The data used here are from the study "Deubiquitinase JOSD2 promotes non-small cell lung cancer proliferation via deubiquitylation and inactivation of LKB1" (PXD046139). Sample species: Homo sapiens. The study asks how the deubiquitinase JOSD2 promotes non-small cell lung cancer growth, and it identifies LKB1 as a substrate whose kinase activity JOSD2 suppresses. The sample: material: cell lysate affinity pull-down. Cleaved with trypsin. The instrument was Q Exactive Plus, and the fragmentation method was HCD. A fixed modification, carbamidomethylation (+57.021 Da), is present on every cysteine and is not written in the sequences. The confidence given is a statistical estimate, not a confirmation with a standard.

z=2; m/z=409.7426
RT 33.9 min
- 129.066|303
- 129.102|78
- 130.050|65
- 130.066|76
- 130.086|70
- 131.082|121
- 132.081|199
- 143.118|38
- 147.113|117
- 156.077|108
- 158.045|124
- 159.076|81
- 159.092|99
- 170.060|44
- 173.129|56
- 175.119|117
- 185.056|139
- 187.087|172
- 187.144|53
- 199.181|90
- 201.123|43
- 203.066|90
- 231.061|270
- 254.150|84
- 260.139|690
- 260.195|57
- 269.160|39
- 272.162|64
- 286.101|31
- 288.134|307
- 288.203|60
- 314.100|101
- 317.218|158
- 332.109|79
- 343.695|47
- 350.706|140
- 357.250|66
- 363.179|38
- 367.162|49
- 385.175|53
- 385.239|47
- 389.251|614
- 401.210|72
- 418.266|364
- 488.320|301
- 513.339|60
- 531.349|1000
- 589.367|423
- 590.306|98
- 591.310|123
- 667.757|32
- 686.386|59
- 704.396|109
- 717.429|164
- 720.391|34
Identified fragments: y1 at 147.113, y2 at 260.195, y3 at 317.218, y4 at 418.266, y5 at 531.349, y6 at 717.429, b2 at 288.134, y1-H2O at 129.102, y1-NH3 at 130.086, y4-NH3²⁺ at 201.123, y5-H2O at 513.339, y6-NH3²⁺ at 350.706, a2 at 260.139, int. TG-CO at 131.082, int. TG at 159.076, int. ITG-H2O at 254.150, int. ITG at 272.162, immonium W at 159.092
Peptide: TWITGLK
Assignment confidence: 99%
Close rivals: none in contention
Mods: none; Precursor error: +1.0 ppm; Measured neutral mass: 817.471 Da